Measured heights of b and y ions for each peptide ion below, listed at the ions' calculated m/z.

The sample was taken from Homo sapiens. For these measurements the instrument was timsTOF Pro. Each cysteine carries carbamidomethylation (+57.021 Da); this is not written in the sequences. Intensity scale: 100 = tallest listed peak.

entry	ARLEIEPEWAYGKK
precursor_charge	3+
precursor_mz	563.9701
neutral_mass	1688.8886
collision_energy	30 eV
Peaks
228.146 / 8 = b_2
275.208 / 27 = y_2
292.182 / 36 = b_5 2+
332.229 / 14 = y_3
341.230 / 20 = b_3
356.703 / 10 = b_6 2+
376.708 / 10 = y_6 2+
470.272 / 79 = b_4
489.756 / 35 = y_8 2+
495.293 / 39 = y_4
554.277 / 12 = y_9 2+
562.790 / 16 = b_9 2+
566.330 / 40 = y_5
583.356 / 100 = b_5
598.309 / 16 = b_10 2+
708.351 / 13 = b_12 2+
712.399 / 41 = b_6
752.409 / 43 = y_6
809.452 / 13 = b_7
881.452 / 17 = y_7
938.494 / 24 = b_8
978.504 / 17 = y_8
1107.547 / 3 = y_9
1124.573 / 3 = b_9
1195.611 / 5 = b_10
//

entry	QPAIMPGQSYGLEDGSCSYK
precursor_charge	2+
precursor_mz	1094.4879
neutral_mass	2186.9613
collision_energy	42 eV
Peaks
297.156 / 69 = b_3
397.208 / 66 = y_3
410.240 / 69 = b_4
541.280 / 100 = b_5
557.239 / 30 = y_4
644.271 / 14 = y_5
701.292 / 75 = y_6
823.413 / 16 = b_8
910.445 / 47 = b_9
945.362 / 75 = y_8
1115.467 / 14 = y_10
1278.531 / 32 = y_11
1365.563 / 56 = y_12
1493.621 / 79 = y_13
1647.696 / 32 = y_15
//

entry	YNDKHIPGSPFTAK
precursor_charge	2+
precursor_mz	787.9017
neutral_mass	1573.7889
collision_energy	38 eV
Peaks
278.114 / 10 = b_2
319.198 / 22 = y_3
393.140 / 17 = b_3
466.266 / 18 = y_4
521.235 / 15 = b_4
563.319 / 57 = y_5
650.351 / 14 = y_6
658.294 / 18 = b_5
707.372 / 23 = y_7
771.378 / 49 = b_6
804.425 / 100 = y_8
868.431 / 28 = b_7
917.509 / 23 = y_9
925.453 / 8 = b_8
1012.485 / 5 = b_9
1054.568 / 21 = y_10
1182.663 / 10 = y_11
1256.606 / 7 = b_11
1357.654 / 15 = b_12
//

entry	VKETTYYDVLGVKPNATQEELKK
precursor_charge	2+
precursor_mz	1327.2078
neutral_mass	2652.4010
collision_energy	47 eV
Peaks
458.261 / 57 = b_4
517.334 / 53 = y_4
559.309 / 47 = b_5
646.377 / 49 = y_5
722.372 / 96 = b_6
1060.563 / 43 = y_9
1099.531 / 47 = b_9
1157.616 / 100 = y_10
1212.615 / 98 = b_10
//

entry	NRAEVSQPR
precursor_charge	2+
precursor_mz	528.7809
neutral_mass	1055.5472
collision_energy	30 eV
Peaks
400.230 / 36 = y_3
471.231 / 39 = b_4
487.262 / 62 = y_4
570.299 / 87 = b_5
586.331 / 100 = y_5
657.331 / 38 = b_6
715.373 / 21 = y_6
785.390 / 92 = b_7
786.410 / 93 = y_7
882.443 / 18 = b_8
//

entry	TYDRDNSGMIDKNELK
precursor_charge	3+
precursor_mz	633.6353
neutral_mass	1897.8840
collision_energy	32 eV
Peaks
260.197 / 16 = y_2
316.192 / 70 = y_5 2+
373.706 / 26 = y_6 2+
380.145 / 32 = b_3
389.239 / 50 = y_3
426.678 / 68 = b_7 2+
430.248 / 52 = y_7 2+
503.282 / 76 = y_4
520.709 / 37 = b_9 2+
524.279 / 40 = y_9 2+
536.246 / 26 = b_4
567.795 / 36 = y_10 2+
631.377 / 51 = y_5
634.764 / 43 = b_11 2+
651.273 / 7 = b_5
746.404 / 85 = y_6
755.833 / 30 = b_13 2+
760.380 / 35 = y_13 2+
765.316 / 48 = b_6
817.894 / 50 = y_14 2+
820.354 / 100 = b_14 2+
852.348 / 57 = b_7
859.488 / 40 = y_7
876.896 / 14 = b_15 2+
899.425 / 32 = y_15 2+
909.370 / 41 = b_8
990.529 / 8 = y_8
1040.410 / 50 = b_9
1153.494 / 7 = b_10
//

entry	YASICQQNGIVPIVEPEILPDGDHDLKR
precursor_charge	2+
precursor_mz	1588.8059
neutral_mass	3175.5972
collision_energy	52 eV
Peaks
531.325 / 17 = y_4
668.384 / 100 = y_5
783.411 / 83 = y_6
840.432 / 42 = y_7
965.415 / 34 = b_8
1052.512 / 59 = y_9
1165.596 / 39 = y_10
1543.794 / 58 = b_14
//

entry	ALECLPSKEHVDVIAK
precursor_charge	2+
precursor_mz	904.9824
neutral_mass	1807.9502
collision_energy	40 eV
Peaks
218.150 / 100 = y_2
331.234 / 47 = y_3
430.302 / 33 = y_4
474.202 / 51 = b_4
545.329 / 22 = y_5
587.286 / 61 = b_5
910.499 / 10 = y_8
1125.626 / 11 = y_10
1222.679 / 32 = y_11
1335.763 / 31 = y_12
//